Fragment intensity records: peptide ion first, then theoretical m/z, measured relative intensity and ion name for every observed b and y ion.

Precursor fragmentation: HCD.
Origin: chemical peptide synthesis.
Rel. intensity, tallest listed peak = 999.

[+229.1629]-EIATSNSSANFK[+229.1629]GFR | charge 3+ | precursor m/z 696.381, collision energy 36
175.119 619 y1+
322.187 40 y2+
359.213 999 b1+
368.737 40 y4++
379.209 170 y3+
442.271 110 y5++
472.297 529 b2+
499.293 60 y6++
534.811 100 y7++
543.334 599 b3+
578.327 110 y8++
621.843 180 y9++
644.382 380 b4+
678.865 130 y10++
722.381 210 y11++
731.414 350 b5+
736.467 100 y4+
772.905 360 y12++
808.423 589 y13++
845.457 290 b6+
854.967 110 b12++
864.965 679 y14++
883.478 140 b13++
932.489 140 b7+
957.012 639 b14++
997.578 160 y6+
1019.521 110 b8+
1068.615 160 y7+
1090.558 90 b9+
1155.647 190 y8+
1204.601 90 b10+
1242.679 160 y9+
1351.669 60 b11+
1356.722 130 y10+
1443.754 160 y11+
1544.802 110 y12+
1615.839 80 y13+

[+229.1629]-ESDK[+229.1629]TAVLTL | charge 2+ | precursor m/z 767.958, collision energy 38
132.102 10 y1+
233.150 100 y2+
359.213 70 b1+
446.245 40 b2+
510.292 180 b5++
545.811 859 b6++
561.272 270 b3+
595.345 999 b7++
651.887 549 b8++
702.411 150 b9++
974.645 50 y7+
1019.577 20 b5+
1090.615 50 b6+
1176.704 10 y9+
1189.683 40 b7+
1302.767 10 b8+

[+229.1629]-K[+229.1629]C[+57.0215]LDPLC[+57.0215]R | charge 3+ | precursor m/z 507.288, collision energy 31
175.119 60 y1+
294.218 20 b1++
374.233 20 b2++
430.775 40 b3++
488.289 999 b4++
536.815 40 b5++
545.286 539 y4+
593.357 90 b6++
660.313 10 y5+
673.372 40 b7++
933.428 10 y7+

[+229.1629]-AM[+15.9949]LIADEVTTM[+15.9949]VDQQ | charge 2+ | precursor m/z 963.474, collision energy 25
147.076 300 y1+
275.135 280 y2+
390.162 370 y3+
448.243 30 b2+
489.230 220 y4+
561.327 50 b3+
636.266 170 y5+
674.411 270 b4+
737.313 160 y6+
745.448 180 b5+
838.361 180 y7+
860.475 230 b6+
937.430 50 y8+
989.518 460 b7+
1088.586 999 b8+
1189.634 549 b9+
1290.681 190 b10+
1437.717 210 b11+
1536.785 250 b12+
1651.812 110 b13+

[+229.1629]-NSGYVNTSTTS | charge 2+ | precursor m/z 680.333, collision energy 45
106.050 20 y1+
207.098 90 y2+
344.213 130 b1+
431.245 120 b2+
488.267 519 b3+
651.330 999 b4+
750.398 300 b5+
864.441 210 b6+
965.489 10 b7+

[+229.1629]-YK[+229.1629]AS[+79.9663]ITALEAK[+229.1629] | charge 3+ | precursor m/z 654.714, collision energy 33
375.749 250 b2++
376.276 500 y1+
393.234 140 b1+
411.268 340 b3++
447.313 999 y2+
494.767 40 b4++
576.355 939 y3+
601.833 80 b6++
637.352 150 b7++
689.440 579 y4+
693.894 130 b8++
750.491 30 b2+
758.415 70 b9++
760.477 420 y5+
785.455 20 y10++
793.933 20 b10++
821.529 30 b3+
861.524 290 y6+
974.608 150 y7+